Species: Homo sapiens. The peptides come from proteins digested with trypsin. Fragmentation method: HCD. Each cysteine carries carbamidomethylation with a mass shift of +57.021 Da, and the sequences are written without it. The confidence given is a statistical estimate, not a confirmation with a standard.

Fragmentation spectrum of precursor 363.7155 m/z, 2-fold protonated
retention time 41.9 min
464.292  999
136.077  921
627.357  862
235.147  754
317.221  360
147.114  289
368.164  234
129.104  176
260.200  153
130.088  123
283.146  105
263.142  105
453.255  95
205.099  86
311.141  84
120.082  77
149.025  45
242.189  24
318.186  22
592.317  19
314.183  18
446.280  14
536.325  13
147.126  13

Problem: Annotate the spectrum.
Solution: y1 147.11, y2 260.20, y3 317.22, y4 464.29, y5 627.36, y5 2+ 314.18, b2 263.14, y1-H2O 129.10, y1-NH3 130.09, y2-H2O 242.19, y4-H2O 446.28, a2 235.15, int(FG) 205.10, int(YF-CO) 283.15, int(YF) 311.14, int(FGL) 318.19, int(YFG) 368.16, F immonium 120.08, Y immonium 136.08

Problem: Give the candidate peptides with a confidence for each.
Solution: {"VYFGLK": "secure, 99%"}

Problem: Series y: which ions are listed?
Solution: y1, y2, y3, y4 and y5.

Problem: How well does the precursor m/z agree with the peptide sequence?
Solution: With a calculated m/z of 363.7129, the error comes to +7.2 ppm.